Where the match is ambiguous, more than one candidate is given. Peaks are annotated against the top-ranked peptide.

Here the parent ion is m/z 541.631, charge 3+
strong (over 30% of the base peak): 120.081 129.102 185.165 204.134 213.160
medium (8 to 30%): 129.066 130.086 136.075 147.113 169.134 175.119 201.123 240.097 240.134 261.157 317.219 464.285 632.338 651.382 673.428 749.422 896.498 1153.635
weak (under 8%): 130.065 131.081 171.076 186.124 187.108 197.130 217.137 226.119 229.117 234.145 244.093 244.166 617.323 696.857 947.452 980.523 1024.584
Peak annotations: 147.113 [y(1)] | 204.134 [y(2)] | 317.219 [y(3)] | 464.285 [y(4)] | 749.422 [y(7)] | 1024.584 [y(9)] | 1153.635 [y(10)] | 213.160 [b(2)] | 129.102 [y(1)-H2O] | 130.086 [y(1)-NH3] | 186.124 [y(2)-H2O] | 187.108 [y(2)-NH3] | 632.338 [y(11)-H2O++] | 696.857 [y(12)-H2O++] | 185.165 [a(2)] | 201.123 [VE-CO internal] | 229.117 [VE internal] | 120.081 [immonium F]
Match: IVEQEKFDAVFLGK
Confidence: 0.99
Elemental formula: C76H119N17O22
Theoretical neutral mass: 1621.8716 Da
Explained intensity: 69%
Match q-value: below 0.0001
Source protein: Electron transfer flavoprotein subunit beta (etfb-1, Q9TXI4)
Protein's organism: Caenorhabditis elegans
Precursor neutral mass: 1621.871 Da

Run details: Origin (species): Caenorhabditis elegans. Sample conditions: material: whole animals, neuronal proteins labelled by TurboID; genotype: pan-neuronal pkc-1(A160E) gain of function; pan-neuronal TurboID; time: young adult; extract: streptavidin-enriched proteins, total peptides. Peptides were produced with trypsin as the protease. Fragmentation by HCD; spectra measured on Q Exactive HF.